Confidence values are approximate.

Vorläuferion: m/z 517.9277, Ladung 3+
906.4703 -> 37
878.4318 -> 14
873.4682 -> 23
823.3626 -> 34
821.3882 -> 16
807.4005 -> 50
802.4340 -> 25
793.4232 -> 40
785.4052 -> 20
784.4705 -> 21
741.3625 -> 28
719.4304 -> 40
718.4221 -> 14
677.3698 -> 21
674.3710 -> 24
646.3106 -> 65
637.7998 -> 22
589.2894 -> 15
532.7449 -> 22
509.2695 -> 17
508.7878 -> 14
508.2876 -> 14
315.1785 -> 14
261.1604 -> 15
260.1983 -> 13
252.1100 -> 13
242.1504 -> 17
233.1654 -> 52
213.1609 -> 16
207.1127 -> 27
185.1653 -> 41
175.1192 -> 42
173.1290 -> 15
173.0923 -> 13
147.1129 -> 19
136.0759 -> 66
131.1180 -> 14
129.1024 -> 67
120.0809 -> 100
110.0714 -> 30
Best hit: FLNIDAHGHTAAER (fairly confident, 90%)
PTMs: none
Mass error: +1.5 ppm
Explained intensity: 35%
Cleavage: one end was not made by the enzyme
Annotated peaks:
175.1192 y1
741.3625 y7
878.4318 y8
532.7449 y10^2+
646.3106 y12^2+
261.1604 b2
589.2894 b11^2+
637.7998 y12-NH3^2+
233.1654 a2
110.0714 imm H
120.0809 imm F

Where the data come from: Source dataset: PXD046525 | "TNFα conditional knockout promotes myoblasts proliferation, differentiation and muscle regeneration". organism=Mus musculus. Sample conditions: material: primary myoblasts; genotype: floxed control (Tnf flox); time: 2 days differentiation; extract: cytoplasmic protein fraction. The protein sample was treated with trypsin for digestion. Spectra from Orbitrap Exploris 480, fragmentation method HCD.